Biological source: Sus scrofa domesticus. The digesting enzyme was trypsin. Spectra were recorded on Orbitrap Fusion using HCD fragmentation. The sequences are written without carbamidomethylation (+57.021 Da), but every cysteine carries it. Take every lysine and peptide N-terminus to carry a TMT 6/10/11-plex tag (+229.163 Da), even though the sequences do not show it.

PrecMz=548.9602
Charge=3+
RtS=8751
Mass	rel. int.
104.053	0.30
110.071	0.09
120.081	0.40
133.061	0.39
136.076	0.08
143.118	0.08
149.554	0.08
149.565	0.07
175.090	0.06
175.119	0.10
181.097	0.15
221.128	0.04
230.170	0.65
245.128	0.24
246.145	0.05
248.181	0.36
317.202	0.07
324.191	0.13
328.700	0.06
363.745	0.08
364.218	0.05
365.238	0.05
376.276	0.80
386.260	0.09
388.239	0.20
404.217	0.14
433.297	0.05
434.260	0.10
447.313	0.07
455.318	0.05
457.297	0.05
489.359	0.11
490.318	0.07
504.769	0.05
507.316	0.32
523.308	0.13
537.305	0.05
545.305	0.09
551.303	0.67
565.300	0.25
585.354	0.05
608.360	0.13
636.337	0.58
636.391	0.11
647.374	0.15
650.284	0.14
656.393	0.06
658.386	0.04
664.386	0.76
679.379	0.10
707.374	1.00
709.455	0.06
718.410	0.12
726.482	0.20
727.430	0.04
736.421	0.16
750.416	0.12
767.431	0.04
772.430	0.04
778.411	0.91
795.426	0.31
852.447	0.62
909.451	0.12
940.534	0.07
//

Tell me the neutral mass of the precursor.
First m/z − 1.00728, then × 3: 1643.859 Da.

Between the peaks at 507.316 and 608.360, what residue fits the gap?
A residue mass of 101.048, that of threonine (T), matches the observed gap of 101.044.

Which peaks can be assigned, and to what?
{"376.276": "y_1 +K", "507.316": "y_2 +M", "608.360": "y_3 +T", "736.421": "y_5 +AG", "434.260": "b_2 +FG", "565.300": "b_3 +M", "636.337": "b_4 +A", "707.374": "b_5 +A", "778.411": "b_6 +A", "909.451": "b_7 +M", "647.374": "y_4-H2O", "324.191": "y_4-H2O 2+", "718.410": "y_5-H2O", "537.305": "a_3", "679.379": "a_5", "750.416": "a_6", "104.053": "immonium M", "120.081": "immonium F", "230.170": "whole tag"}

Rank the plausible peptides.
FGMAAAMAGTMK
Confidence: 99%

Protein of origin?
Very long-chain specific acyl-CoA dehydrogenase, mitochondrial (ACADVL, A0A0B8RTA8), residues 339 to 350.

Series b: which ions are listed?
b2, b3, b4, b5, b6 and b7.